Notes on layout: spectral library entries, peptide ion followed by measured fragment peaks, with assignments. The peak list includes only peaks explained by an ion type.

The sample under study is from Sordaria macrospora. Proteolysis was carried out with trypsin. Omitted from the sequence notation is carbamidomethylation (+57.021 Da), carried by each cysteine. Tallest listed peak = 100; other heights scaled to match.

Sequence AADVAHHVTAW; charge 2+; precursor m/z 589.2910
110.0716: 10 <immonium H>
115.0868: 36 <a2>
143.0815: 45 <b2>
145.0969: 6 <int. TA-CO>
159.0913: 35 <immonium W>
173.0922: 9 <int. TA>
205.0969: 100 <y1>
237.1342: 10 <int. HV>
258.1080: 62 <b3>
275.1230: 11 <int. HH>
286.1395: 5 <int. ADV>
329.1816: 16 <a4>
346.1613: 9 <int. AHH>
351.6701: 7 <b7^2>
357.1743: 12 <b4>
401.2016: 6 <b8^2>
409.2184: 5 <int. HVTA>
442.7221: 35 <b9-H2O^2>
445.2295: 15 <int. VAHH>
451.7280: 21 <b9^2>
478.2393: 9 <b10-H2O^2>
487.2455: 13 <b10^2>
537.2756: 9 <a6>
565.2720: 21 <b6>
613.3114: 12 <y5>
674.3381: 18 <a7>
702.3314: 58 <b7>
750.3711: 17 <y6>
801.4022: 34 <b8>
821.4088: 13 <y7>
884.4326: 22 <b9-H2O>
902.4470: 22 <b9>
920.4648: 4 <y8>
955.4603: 15 <b10-H2O>
973.4927: 13 <b10>
1035.4910: 9 <y9>
Confidence: 0.99

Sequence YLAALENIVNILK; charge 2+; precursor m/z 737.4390
129.1027: 8 <y1-H2O>
136.0754: 72 <immonium Y>
147.1134: 8 <y1>
185.1286: 6 <int. LA>
249.1589: 100 <a2>
256.1668: 5 <int. LAA>
260.1977: 10 <y2>
277.1547: 51 <b2>
348.1917: 40 <b3>
419.2307: 6 <b4>
487.3228: 11 <y4>
586.3855: 18 <y5>
813.5193: 14 <y7>
942.5506: 39 <y8>
1055.6453: 29 <y9>
1126.6681: 23 <y10>
1197.7229: 59 <y11>
Confidence: 0.99

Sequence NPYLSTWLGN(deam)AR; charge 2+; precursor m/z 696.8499
136.0757: 40 <immonium Y>
159.0913: 2 <immonium W>
175.1189: 9 <y1>
184.1080: 10 <a2>
195.0765: 10 <b2-NH3>
201.1219: 1 <int. LS>
212.1027: 20 <b2>
229.1288: 1 <y2-NH3>
233.1282: 15 <int. PY-CO>
246.1559: 64 <y2>
249.1594: 10 <int. YL-CO>
261.1233: 15 <int. PY>
277.1548: 3 <int. YL>
347.1708: 2 <a3>
357.1558: 18 <b3-H2O>
358.1393: 26 <b3-NH3>
361.1847: 2 <y3>
374.2082: 6 <int. PYL>
375.1663: 43 <b3>
418.2040: 15 <y4>
460.2521: 3 <a4>
461.2404: 1 <int. PYLS>
471.2253: 7 <b4-NH3>
488.2531: 8 <b4>
514.2654: 1 <y5-NH3>
531.2899: 19 <y5>
557.2729: 2 <b5-H2O>
700.3436: 2 <y6-NH3>
717.3673: 23 <y6>
818.4153: 29 <y7>
905.4478: 100 <y8>
1000.5139: 2 <y9-H2O>
1018.5311: 68 <y9>
1181.6001: 25 <y10>
Confidence: 0.99